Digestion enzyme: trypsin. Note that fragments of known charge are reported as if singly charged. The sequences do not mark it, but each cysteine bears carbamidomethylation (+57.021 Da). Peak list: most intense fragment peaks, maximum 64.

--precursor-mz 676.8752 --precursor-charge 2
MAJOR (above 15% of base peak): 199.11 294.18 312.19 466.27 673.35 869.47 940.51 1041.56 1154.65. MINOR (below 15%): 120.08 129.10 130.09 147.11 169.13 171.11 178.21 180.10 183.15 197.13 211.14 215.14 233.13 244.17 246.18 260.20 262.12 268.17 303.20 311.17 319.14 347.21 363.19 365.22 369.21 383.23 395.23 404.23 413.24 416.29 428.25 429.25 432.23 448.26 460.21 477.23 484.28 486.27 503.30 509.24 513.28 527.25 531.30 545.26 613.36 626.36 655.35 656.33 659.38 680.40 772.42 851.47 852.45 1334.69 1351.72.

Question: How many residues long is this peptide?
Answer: Number of residues: 13.

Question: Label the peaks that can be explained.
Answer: 147.11 (y1) | 363.19 (y3) | 477.23 (y4) | 673.35 (y6) | 772.42 (y7) | 869.47 (y8) | 940.51 (y9) | 1041.56 (y10) | 1154.65 (y11) | 626.36 (y12^2) | 199.11 (b2) | 312.19 (b3) | 413.24 (b4) | 484.28 (b5) | 680.40 (b7) | 129.10 (y1-H2O) | 130.09 (y1-NH3) | 460.21 (y4-NH3) | 655.35 (y6-H2O) | 656.33 (y6-NH3) | 851.47 (y8-H2O) | 852.45 (y8-NH3) | 294.18 (b3-H2O) | 395.23 (b4-H2O) | 466.27 (b5-H2O) | 171.11 (a2) | 169.13 (PV-CO internal) | 183.15 (PI-CO internal) | 197.13 (PV internal) | 211.14 (PI internal) | 215.14 (IT internal) | 268.17 (APV internal) | 311.17 (PVN internal) | 365.22 (APVP internal) | 369.21 (TAPV internal) | 383.23 (PITA internal) | 527.25 (PVNSE internal)

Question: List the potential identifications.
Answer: TPITAPVPVNSEK
Match confidence: 99%

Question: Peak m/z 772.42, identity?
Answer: Identity of m/z 772.42: y7 - the last 7 residues (VPVNSEK), charge 1+.

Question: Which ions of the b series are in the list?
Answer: b2, b3, b4, b5 and b7.

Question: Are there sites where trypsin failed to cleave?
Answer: Zero missed sites.